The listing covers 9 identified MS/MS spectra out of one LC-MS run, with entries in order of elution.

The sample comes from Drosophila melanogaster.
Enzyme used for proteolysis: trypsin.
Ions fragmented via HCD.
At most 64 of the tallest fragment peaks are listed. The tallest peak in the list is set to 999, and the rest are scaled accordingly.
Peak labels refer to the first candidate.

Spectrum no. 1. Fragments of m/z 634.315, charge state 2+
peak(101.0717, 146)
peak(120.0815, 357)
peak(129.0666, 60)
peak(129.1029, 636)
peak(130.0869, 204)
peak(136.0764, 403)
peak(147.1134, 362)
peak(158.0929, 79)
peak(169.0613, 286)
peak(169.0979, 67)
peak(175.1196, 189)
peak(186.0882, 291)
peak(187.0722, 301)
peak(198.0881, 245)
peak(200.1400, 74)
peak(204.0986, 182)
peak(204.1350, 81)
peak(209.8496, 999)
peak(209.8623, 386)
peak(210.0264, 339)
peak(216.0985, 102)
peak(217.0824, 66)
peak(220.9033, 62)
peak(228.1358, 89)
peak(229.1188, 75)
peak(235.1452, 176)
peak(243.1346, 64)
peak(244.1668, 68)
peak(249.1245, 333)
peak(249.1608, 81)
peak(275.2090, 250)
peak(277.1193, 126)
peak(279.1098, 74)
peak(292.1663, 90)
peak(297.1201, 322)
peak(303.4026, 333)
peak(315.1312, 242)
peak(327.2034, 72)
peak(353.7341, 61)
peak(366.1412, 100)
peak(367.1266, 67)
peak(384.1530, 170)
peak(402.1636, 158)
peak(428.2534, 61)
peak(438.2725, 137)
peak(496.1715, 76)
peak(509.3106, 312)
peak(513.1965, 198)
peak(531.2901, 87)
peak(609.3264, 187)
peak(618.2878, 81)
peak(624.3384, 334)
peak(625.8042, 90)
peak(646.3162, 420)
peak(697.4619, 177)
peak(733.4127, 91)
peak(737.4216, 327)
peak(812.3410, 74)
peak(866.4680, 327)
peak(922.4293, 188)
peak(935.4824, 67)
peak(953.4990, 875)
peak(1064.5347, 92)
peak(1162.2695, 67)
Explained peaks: [(147.1134, "y1 +K"), (275.2090, "y2 +K"), (438.2725, "y3 +Y"), (509.3106, "y4 +A"), (624.3384, "y5 +D"), (737.4216, "y6 +I"), (866.4680, "y7 +E"), (953.4990, "y8 +S"), (187.0722, "b2 +(+27.99)-AS"), (315.1312, "b3 +Q"), (402.1636, "b4 +S"), (129.1029, "y1-H2O"), (130.0869, "y1-NH3"), (935.4824, "y8-H2O"), (1064.5347, "y9-NH3"), (169.0613, "b2-H2O"), (297.1201, "b3-H2O"), (384.1530, "b4-H2O"), (513.1965, "b5-H2O"), (812.3410, "b8-H2O"), (625.8042, "p-NH3++"), (198.0881, "internal SQ-H2O"), (216.0985, "internal SQ"), (217.0824, "internal SE"), (229.1188, "internal ID"), (243.1346, "internal EI"), (292.1663, "internal YK"), (101.0717, "Q immonium"), (136.0764, "Y immonium")]
Proposed sequence: (+27.99)-ASQSEIDAYKK
Estimated probability: 85%
Calculated monoisotopic mass: 1266.6092 Da | Order taken from the database: A1-S2

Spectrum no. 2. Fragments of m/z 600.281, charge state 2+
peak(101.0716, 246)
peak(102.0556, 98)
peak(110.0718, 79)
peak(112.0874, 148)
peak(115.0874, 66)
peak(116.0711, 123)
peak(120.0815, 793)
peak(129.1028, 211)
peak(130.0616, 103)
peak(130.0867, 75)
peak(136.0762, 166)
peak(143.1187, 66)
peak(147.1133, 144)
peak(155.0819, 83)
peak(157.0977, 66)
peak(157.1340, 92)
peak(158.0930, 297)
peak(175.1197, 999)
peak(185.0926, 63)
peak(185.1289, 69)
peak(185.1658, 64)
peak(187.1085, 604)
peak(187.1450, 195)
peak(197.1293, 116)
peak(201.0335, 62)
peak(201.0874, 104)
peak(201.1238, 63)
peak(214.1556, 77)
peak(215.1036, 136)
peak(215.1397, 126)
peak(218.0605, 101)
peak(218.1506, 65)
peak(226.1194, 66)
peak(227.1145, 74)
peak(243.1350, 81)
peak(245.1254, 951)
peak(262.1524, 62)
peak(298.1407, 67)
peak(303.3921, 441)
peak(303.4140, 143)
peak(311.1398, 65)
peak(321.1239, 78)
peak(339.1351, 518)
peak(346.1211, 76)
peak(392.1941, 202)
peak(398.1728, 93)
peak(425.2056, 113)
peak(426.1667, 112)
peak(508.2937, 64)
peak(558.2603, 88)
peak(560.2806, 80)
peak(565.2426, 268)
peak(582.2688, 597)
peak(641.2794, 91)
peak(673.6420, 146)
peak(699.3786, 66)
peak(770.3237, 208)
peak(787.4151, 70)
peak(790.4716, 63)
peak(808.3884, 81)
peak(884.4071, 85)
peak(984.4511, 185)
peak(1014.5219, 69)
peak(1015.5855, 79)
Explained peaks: [(147.1133, "y1 +K"), (425.2056, "y3 +YD"), (641.2794, "y5 +SE"), (770.3237, "y6 +E"), (984.4511, "y8 +TL"), (215.1036, "b2 +DV"), (129.1028, "y1-H2O"), (130.0867, "y1-NH3"), (298.1407, "b3-H2O"), (187.1085, "a2"), (102.0556, "E immonium"), (136.0762, "Y immonium")]
Proposed sequence: DVTLESEYDK via the M+1 peak
Estimated probability: 85%
Calculated monoisotopic mass: 1197.5401 Da | Order taken from the database: D1-V2, T3-L4, S6-E7, Y8-D9

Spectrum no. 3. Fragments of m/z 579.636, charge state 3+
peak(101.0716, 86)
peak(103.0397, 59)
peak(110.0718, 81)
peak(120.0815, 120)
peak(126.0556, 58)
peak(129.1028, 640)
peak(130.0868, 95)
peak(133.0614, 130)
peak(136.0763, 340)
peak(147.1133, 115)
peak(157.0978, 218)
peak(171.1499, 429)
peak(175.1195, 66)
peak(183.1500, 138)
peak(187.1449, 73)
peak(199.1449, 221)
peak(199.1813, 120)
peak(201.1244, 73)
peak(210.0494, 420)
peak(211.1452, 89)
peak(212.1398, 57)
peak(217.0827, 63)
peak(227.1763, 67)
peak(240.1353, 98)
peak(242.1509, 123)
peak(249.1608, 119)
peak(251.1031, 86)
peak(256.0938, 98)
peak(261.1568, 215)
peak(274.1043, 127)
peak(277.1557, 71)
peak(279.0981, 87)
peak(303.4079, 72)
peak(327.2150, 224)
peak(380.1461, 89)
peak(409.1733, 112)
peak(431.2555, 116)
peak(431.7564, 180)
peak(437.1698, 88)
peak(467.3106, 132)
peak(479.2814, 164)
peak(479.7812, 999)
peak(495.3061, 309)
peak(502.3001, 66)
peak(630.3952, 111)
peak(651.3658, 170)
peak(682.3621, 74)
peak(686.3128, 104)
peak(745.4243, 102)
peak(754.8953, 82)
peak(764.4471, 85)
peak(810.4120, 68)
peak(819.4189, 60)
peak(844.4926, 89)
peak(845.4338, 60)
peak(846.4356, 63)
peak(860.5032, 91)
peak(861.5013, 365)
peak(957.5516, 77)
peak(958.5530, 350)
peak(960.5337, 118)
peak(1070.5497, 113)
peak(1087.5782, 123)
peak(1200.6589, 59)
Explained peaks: [(133.0614, "y1 +N"), (261.1568, "y2 +K"), (502.3001, "y4 +LQ"), (630.3952, "y5 +K"), (745.4243, "y6 +D"), (844.4926, "y7 +V"), (1087.5782, "y9 +QD"), (1200.6589, "y10 +I"), (682.3621, "y11++ +Y"), (157.0978, "b2 +VG"), (1070.5497, "y9-NH3"), (240.1353, "b3-H2O"), (129.1028, "a2"), (256.0938, "internal GTD-H2O"), (274.1043, "internal GTD"), (380.1461, "internal TDY"), (437.1698, "internal GTDY"), (101.0716, "Q immonium"), (136.0763, "Y immonium")]
Proposed sequence: VGTDYIQDVDKLQKN via the M+1 peak
Estimated probability: 99%
Calculated monoisotopic mass: 1734.8788 Da | Order taken from the database: V1-G2, T3-D4, Q7-D8, L12-Q13

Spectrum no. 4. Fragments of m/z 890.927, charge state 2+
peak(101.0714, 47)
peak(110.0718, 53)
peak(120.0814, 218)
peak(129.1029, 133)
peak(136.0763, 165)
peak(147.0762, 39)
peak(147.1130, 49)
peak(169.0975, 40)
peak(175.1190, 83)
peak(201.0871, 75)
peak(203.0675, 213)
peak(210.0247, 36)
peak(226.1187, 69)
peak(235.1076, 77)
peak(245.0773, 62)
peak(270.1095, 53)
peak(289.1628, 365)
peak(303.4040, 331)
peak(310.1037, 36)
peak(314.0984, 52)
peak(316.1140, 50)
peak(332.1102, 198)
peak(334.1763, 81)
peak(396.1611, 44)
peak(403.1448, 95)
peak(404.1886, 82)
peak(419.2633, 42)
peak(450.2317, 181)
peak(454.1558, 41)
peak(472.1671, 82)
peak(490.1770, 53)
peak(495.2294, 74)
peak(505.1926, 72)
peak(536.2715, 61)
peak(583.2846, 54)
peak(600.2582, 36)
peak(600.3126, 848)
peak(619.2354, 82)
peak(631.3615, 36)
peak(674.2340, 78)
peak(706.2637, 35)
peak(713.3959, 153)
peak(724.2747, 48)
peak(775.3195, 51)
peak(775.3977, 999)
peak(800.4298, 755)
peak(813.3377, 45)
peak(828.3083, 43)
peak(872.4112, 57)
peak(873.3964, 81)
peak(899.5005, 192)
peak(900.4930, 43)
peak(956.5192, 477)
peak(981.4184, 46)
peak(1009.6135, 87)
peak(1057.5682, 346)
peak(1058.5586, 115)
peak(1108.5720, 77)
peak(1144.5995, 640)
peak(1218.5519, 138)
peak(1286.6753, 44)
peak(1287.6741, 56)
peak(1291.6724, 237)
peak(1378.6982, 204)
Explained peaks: [(175.1190, "y1 +R"), (289.1628, "y3 +GG"), (404.1886, "y4 +D"), (600.3126, "y6 +PV"), (713.3959, "y7 +L"), (800.4298, "y8 +S"), (899.5005, "y9 +V"), (956.5192, "y10 +G"), (1057.5682, "y11 +T"), (1144.5995, "y12 +S"), (1291.6724, "y13 +F"), (1378.6982, "y14 +S"), (203.0675, "b2 +SD"), (332.1102, "b3 +E"), (403.1448, "b4 +A"), (490.1770, "b5 +S"), (724.2747, "b7 +FS"), (981.4184, "b10 +TGV"), (583.2846, "y6-NH3"), (314.0984, "b3-H2O"), (472.1671, "b5-H2O"), (619.2354, "b6-H2O"), (706.2637, "b7-H2O"), (201.0871, "internal EA"), (235.1076, "internal SF"), (245.0773, "internal DE"), (316.1140, "internal DEA"), (120.0814, "F immonium")]
Proposed sequence: SDEASFSTGVSLPVDGGR
Estimated probability: 99%
Calculated monoisotopic mass: 1779.8275 Da | Order taken from the database: S1-D2, P13-V14

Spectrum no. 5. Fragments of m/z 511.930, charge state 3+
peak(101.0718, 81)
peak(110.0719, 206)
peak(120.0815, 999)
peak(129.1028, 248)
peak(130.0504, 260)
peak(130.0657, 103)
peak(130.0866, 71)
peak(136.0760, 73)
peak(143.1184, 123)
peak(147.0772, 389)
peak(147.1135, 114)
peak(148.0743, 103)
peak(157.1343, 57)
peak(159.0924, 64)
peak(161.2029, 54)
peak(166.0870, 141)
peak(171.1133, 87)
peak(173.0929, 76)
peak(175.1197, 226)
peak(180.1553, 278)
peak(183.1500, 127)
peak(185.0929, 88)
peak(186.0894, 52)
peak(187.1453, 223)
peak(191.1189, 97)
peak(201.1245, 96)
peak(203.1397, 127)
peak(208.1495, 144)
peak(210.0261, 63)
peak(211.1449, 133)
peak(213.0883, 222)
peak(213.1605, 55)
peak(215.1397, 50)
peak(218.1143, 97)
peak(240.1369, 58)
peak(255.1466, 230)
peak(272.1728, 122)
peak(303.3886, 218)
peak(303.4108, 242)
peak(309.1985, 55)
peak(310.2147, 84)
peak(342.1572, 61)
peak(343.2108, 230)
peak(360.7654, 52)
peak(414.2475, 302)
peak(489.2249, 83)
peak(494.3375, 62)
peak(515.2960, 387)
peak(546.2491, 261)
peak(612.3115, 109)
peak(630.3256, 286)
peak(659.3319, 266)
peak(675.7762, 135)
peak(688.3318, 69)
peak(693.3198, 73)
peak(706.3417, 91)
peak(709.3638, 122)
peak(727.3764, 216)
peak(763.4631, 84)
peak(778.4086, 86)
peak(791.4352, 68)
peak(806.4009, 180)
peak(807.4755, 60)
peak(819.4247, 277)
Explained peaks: [(175.1197, "y1 +R"), (272.1728, "y2 +P"), (343.2108, "y3 +A"), (414.2475, "y4 +A"), (515.2960, "y5 +T"), (630.3256, "y6 +D"), (727.3764, "y7 +P"), (489.2249, "b4"), (546.2491, "b5 +G"), (659.3319, "b6 +I"), (806.4009, "b7 +F"), (255.1466, "y2-NH3"), (612.3115, "y6-H2O"), (709.3638, "y7-H2O"), (778.4086, "a7"), (143.1184, "internal GI-CO"), (171.1133, "internal GI"), (173.0929, "internal TA"), (185.0929, "internal PD-CO"), (213.0883, "internal PD"), (240.1369, "internal AAP"), (342.1572, "internal FHG"), (110.0719, "H immonium"), (120.0815, "F immonium")]
Proposed sequence: GFFHGIFPDTAAPR via the M+1 peak
Estimated probability: 99%
Calculated monoisotopic mass: 1531.7572 Da | Order taken from the database: G1-H4

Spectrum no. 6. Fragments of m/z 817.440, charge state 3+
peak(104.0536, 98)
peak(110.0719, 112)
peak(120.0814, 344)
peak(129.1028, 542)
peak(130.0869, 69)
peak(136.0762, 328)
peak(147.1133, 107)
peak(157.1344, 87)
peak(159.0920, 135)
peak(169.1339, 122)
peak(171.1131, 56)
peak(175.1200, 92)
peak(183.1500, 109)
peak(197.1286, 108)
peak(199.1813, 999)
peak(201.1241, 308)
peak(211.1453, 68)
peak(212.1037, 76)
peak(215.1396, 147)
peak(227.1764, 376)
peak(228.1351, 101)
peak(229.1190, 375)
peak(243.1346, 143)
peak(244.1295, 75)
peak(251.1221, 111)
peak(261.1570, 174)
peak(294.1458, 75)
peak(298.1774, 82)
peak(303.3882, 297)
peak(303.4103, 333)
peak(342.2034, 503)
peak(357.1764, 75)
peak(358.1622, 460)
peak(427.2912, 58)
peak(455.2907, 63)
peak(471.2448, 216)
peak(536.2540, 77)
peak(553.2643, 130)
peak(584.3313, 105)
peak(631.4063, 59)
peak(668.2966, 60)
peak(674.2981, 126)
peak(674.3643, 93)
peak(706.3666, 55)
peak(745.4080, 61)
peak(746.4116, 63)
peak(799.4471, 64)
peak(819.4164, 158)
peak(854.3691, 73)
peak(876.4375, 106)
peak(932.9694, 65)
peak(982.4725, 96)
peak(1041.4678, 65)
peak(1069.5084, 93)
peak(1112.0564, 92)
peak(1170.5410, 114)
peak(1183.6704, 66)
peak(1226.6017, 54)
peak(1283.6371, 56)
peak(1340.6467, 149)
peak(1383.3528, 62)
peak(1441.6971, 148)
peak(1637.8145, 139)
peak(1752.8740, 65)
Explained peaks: [(147.1133, "y1 +K"), (261.1570, "y2 +N"), (553.2643, "y4 +YE"), (668.2966, "y5 +D"), (854.3691, "y6 +W"), (982.4725, "y7 +K"), (1069.5084, "y8 +S"), (1170.5410, "y9 +T"), (1283.6371, "y10 +L"), (1340.6467, "y11 +G"), (1441.6971, "y12 +T"), (1637.8145, "y14 +PV"), (819.4164, "y14++"), (876.4375, "y15++ +N"), (932.9694, "y16++ +I"), (227.1764, "b2 +II"), (342.2034, "b3 +D"), (455.2907, "b4 +L"), (584.3313, "b5 +E"), (129.1028, "y1-H2O"), (130.0869, "y1-NH3"), (244.1295, "y2-NH3"), (199.1813, "a2"), (427.2912, "a4"), (169.1339, "internal PV-CO"), (171.1131, "internal GL"), (197.1286, "internal PV"), (201.1241, "internal VT"), (212.1037, "internal NP"), (215.1396, "internal LT"), (228.1351, "internal IN"), (229.1190, "internal ID"), (243.1346, "internal LE"), (298.1774, "internal PVT"), (357.1764, "internal EIN"), (358.1622, "internal DLE"), (471.2448, "internal IDLE"), (136.0762, "Y immonium"), (159.0920, "W immonium")]
Proposed sequence: IIDLEINPVTGLTSKWDYENK via the M+2 peak
Estimated probability: 90%
Calculated monoisotopic mass: 2447.2584 Da | Order taken from the database: P8-V9, Y18-E19

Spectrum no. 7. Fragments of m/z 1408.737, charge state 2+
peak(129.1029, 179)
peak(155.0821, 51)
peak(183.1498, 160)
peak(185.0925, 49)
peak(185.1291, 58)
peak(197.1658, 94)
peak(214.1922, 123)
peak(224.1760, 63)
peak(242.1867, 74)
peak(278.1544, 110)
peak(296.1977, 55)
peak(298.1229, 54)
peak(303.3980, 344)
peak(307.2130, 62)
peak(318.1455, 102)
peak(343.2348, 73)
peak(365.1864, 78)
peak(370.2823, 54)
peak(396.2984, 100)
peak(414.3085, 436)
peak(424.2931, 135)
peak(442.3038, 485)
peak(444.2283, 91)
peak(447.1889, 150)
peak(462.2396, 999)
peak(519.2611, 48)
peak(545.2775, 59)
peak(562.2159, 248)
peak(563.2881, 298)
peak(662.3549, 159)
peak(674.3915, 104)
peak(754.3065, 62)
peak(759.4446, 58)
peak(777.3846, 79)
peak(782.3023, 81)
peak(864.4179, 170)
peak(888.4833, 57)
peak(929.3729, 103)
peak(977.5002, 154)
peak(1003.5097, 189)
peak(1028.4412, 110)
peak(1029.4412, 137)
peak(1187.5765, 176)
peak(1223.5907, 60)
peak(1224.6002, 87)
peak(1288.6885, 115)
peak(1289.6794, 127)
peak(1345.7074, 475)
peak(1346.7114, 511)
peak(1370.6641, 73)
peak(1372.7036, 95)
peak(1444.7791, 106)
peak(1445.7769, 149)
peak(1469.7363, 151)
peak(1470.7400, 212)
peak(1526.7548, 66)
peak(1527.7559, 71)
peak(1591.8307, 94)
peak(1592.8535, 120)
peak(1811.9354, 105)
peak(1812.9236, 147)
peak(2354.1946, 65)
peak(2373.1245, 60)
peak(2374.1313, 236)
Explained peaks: [(278.1544, "y2 +MK"), (365.1864, "y3 +S"), (462.2396, "y4 +P"), (563.2881, "y5 +T"), (662.3549, "y6 +V"), (777.3846, "y7 +D"), (864.4179, "y8 +S"), (977.5002, "y9 +L"), (1288.6885, "y12 +PTI"), (1345.7074, "y13 +G"), (1444.7791, "y14 +V"), (1591.8307, "y15 +F"), (1811.9354, "y17 +GY"), (2373.1245, "y22"), (242.1867, "b2 +KI"), (343.2348, "b3 +T"), (442.3038, "b4 +V"), (759.4446, "b7 +PGY"), (888.4833, "b8 +E"), (1003.5097, "b9 +D"), (1223.5907, "b11 +GY"), (1370.6641, "b12 +F"), (1469.7363, "b13 +V"), (1526.7548, "b14 +G"), (129.1029, "y1-H2O"), (444.2283, "y4-H2O"), (545.2775, "y5-H2O"), (224.1760, "b2-H2O"), (424.2931, "b4-H2O"), (214.1922, "a2"), (414.3085, "a4"), (155.0821, "internal PG"), (185.0925, "internal PS"), (318.1455, "internal PGY"), (447.1889, "internal PGYE"), (562.2159, "internal PGYED"), (1224.6002, "b11 isotope"), (1346.7114, "y13 isotope"), (1445.7769, "y14 isotope"), (1470.7400, "b13 isotope"), (1527.7559, "b14 isotope"), (1812.9236, "y17 isotope"), (2374.1313, "y22 isotope")]
Proposed sequence: KITVPGYEDGYFVGPTILSDVTPSMK via the M+2 peak
Estimated probability: 90%
Calculated monoisotopic mass: 2813.4197 Da | Order taken from the database: K1-I2, P5-Y7, G10-Y11, P15-I17, M25-K26

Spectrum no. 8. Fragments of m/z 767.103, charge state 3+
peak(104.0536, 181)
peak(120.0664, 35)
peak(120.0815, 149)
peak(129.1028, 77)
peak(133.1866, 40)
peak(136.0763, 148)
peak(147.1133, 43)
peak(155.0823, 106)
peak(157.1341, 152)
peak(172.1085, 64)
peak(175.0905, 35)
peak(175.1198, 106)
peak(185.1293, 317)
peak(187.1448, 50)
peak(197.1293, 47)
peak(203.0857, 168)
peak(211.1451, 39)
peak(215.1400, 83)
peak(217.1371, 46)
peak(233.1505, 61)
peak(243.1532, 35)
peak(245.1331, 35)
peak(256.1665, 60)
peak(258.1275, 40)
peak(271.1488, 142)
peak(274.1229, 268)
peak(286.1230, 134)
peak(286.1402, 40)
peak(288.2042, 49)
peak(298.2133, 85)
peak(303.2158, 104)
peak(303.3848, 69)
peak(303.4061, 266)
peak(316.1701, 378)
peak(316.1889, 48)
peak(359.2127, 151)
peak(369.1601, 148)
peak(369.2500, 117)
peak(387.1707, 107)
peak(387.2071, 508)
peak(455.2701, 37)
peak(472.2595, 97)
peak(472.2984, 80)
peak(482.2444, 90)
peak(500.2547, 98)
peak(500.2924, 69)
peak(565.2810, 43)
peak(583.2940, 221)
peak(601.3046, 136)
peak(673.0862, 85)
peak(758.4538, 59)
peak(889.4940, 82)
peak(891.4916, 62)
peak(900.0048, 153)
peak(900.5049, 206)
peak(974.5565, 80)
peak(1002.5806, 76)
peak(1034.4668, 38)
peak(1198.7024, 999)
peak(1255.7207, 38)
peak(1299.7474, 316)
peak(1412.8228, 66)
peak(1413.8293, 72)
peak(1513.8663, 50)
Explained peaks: [(175.1198, "y1 +R"), (303.2158, "y2 +K"), (758.4538, "y6"), (889.4940, "y7 +M"), (1002.5806, "y8 +L"), (1198.7024, "y10 +PV"), (1299.7474, "y11 +T"), (1412.8228, "y12 +L"), (900.0048, "y16++"), (185.1293, "b2 +IA"), (316.1701, "b3 +M"), (387.2071, "b4 +A"), (500.2924, "b5 +I"), (891.4916, "y16-NH3++"), (157.1341, "a2"), (359.2127, "a4"), (472.2984, "a5"), (155.0823, "internal PG"), (175.0905, "internal AM-CO"), (187.1448, "internal TL-CO"), (197.1293, "internal PV"), (203.0857, "internal AM"), (211.1451, "internal IP"), (215.1400, "internal TL"), (217.1371, "internal LM-CO"), (245.1331, "internal LM"), (274.1229, "internal AMA"), (286.1230, "internal PGM"), (316.1889, "internal TLT"), (387.1707, "internal PGMT"), (500.2547, "internal PGMTL"), (601.3046, "internal PGMTLT"), (104.0536, "M immonium"), (900.5049, "y16++ isotope"), (1413.8293, "y12 isotope")]
Proposed sequence: IAMAIPGMTLTPVLMNVLEKR via the M+1 peak
Estimated probability: 99%
Calculated monoisotopic mass: 2297.2673 Da | Order taken from the database: I1-A2, P6-T9, P12-V13, N16-E19

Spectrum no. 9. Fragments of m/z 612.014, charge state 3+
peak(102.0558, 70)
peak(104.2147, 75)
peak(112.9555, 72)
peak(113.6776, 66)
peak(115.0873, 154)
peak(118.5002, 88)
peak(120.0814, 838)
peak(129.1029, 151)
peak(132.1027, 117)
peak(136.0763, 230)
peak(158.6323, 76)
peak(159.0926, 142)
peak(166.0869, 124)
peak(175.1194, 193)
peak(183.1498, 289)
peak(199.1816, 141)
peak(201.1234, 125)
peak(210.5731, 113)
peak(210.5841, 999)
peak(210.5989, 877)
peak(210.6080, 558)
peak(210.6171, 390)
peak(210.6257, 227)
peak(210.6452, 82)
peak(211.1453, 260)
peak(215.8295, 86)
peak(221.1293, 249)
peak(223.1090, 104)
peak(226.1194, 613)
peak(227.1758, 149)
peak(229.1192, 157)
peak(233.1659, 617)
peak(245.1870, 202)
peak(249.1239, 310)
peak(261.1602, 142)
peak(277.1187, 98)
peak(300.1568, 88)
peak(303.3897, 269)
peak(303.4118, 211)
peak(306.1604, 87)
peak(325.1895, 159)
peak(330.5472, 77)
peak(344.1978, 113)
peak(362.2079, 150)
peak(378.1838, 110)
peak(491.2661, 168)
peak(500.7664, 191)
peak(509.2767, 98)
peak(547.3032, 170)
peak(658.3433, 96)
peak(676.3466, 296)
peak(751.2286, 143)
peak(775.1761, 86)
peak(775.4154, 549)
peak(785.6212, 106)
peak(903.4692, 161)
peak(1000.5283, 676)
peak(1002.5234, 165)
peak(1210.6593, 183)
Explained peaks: [(175.1194, "y1 +R"), (306.1604, "y2 +M"), (547.3032, "y4 +QL"), (676.3466, "y5 +E"), (775.4154, "y6 +V"), (903.4692, "y7 +Q"), (1000.5283, "y8 +P"), (500.7664, "y8++"), (1210.6593, "y10 +PL"), (261.1602, "b2 +LF"), (362.2079, "b3 +T"), (509.2767, "b4 +F"), (344.1978, "b3-H2O"), (491.2661, "b4-H2O"), (233.1659, "a2"), (325.1895, "internal PQV"), (102.0558, "E immonium"), (120.0814, "F immonium")]
Proposed sequence: LFTFIPLPQVEQLMR via the M+2 peak
Estimated probability: 99%
Calculated monoisotopic mass: 1831.0066 Da | Order taken from the database: L1-F2, P6-L7, Q12-L13